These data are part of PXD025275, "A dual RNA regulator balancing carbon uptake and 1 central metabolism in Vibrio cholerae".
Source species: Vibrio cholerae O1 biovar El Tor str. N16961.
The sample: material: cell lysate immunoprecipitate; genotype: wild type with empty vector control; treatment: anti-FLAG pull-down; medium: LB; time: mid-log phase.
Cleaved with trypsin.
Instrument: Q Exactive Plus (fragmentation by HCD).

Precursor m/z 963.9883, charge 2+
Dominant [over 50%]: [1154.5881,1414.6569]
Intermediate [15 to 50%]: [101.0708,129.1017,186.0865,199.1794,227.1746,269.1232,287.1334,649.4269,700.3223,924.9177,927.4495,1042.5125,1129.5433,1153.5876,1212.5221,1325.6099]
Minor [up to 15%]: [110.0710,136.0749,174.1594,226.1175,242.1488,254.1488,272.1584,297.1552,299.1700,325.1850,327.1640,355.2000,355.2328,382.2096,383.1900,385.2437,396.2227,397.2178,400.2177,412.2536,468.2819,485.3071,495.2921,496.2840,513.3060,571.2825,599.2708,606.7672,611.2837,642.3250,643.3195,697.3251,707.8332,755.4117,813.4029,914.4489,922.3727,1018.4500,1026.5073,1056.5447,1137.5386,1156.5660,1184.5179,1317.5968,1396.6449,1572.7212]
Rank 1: LLQGTPGMSGATITSDGHIA
Confidence: 99%
Not ruled out: none
Formula: C81H135N23O29S | Theoretical neutral mass: 1925.9517 Da | Precursor error: +5.4 ppm | Cleavages seen: 12 of 19 | Source protein: Chemotaxis protein CheA (VC_2063, Q9KQD7) | Taxon: Vibrio cholerae | Neutral mass: 1925.962 Da | Stretches of unproven order: G7-M8, G10-A11, S15-D16, G17-A20
Explained peaks:
| m/z | ion |
|---|---|
| 101.0708 | immonium Q |
| 110.0710 | immonium H |
| 199.1794 | a2 |
| 227.1746 | b2 |
| 269.1232 | int QGT-H2O |
| 287.1334 | int QGT |
| 299.1700 | int LQG |
| 355.2328 | b3 |
| 397.2178 | y4 |
| 400.2177 | int LQGT |
| 412.2536 | b4 |
| 485.3071 | a5 |
| 495.2921 | b5-H2O |
| 513.3060 | b5 |
| 599.2708 | y6 |
| 700.3223 | y7 |
| 707.8332 | y15 2+ |
| 813.4029 | y8 |
| 914.4489 | y9 |
| 1042.5125 | y11 |
| 1129.5433 | y12 |
| 1317.5968 | y14 |
| 1396.6449 | y15-H2O |
| 1414.6569 | y15 |
| 1572.7212 | y17 |